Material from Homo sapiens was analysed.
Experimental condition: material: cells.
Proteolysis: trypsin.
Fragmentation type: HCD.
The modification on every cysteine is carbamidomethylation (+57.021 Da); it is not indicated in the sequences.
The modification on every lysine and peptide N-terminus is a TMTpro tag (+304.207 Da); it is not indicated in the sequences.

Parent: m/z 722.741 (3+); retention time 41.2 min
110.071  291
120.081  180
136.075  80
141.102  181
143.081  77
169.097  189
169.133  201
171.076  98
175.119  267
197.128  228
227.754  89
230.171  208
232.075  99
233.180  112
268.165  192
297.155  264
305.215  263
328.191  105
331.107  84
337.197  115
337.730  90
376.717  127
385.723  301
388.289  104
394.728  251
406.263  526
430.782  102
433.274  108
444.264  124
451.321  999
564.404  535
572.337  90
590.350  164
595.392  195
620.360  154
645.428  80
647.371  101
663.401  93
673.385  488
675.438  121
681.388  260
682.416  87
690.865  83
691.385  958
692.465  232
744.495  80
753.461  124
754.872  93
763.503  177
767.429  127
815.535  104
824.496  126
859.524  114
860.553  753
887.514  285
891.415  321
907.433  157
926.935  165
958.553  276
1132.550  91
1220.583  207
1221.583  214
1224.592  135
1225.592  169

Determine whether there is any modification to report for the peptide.
None to report.

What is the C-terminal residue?
K (lysine).

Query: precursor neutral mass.
It comes to 2165.201 Da, via (m/z − 1.00728) × 3.

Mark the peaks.
141.10 internal-PA-CO
169.10 internal-PA
169.13 internal-PV-CO
197.13 internal-PV
232.08 internal-AC
268.17 internal-PVA
297.16 internal-PAQ
305.22 whole tag
406.26 b1
430.78 y5²⁺
451.32 y1
564.40 y2
572.34 b3-H2O
590.35 b3
663.40 a4
673.39 b4-H2O
675.44 y3-NH3
691.39 b4
692.47 y3
763.50 y4
859.52 a6
860.55 y5
887.51 b6
958.55 b7

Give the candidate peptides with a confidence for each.
TPSTPVACSTPAQLK - 99%

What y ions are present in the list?
y1, y2, y3, y4 and y5.

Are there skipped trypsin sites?
No missed cleavages.

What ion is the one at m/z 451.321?
m/z 451.321 is labelled y1, which refers to the last residue (K), charge 1+.

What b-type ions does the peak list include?
b1, b3, b4, b6 and b7.